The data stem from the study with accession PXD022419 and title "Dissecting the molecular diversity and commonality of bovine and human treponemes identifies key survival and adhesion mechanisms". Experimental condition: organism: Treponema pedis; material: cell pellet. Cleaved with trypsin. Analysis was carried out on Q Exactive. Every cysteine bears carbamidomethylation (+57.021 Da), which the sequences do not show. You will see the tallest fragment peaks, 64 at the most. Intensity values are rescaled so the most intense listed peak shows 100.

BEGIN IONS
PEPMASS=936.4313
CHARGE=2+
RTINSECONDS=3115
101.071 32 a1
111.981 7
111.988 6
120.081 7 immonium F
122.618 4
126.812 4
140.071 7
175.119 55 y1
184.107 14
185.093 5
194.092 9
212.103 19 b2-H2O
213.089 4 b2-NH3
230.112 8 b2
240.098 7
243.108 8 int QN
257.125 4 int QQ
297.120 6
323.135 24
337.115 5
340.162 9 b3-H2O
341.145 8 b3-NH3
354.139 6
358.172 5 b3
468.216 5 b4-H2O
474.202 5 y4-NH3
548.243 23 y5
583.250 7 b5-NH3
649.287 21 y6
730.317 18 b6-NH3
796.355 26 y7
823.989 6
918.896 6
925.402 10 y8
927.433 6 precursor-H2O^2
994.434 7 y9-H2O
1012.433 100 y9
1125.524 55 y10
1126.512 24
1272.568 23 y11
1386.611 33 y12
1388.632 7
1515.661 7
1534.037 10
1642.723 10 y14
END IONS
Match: QTQQNFLSEFTGNSDR
Confidence: 0.99
Alternatives: none close
PTMs: none
Chemical formula: C78H118N24O30
Calculated mass: 1870.8446 Da
Matched intensity: 76%
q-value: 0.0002
Protein: Uncharacterized protein (TPE_0320, S6A2M9)
Position in protein: 418-433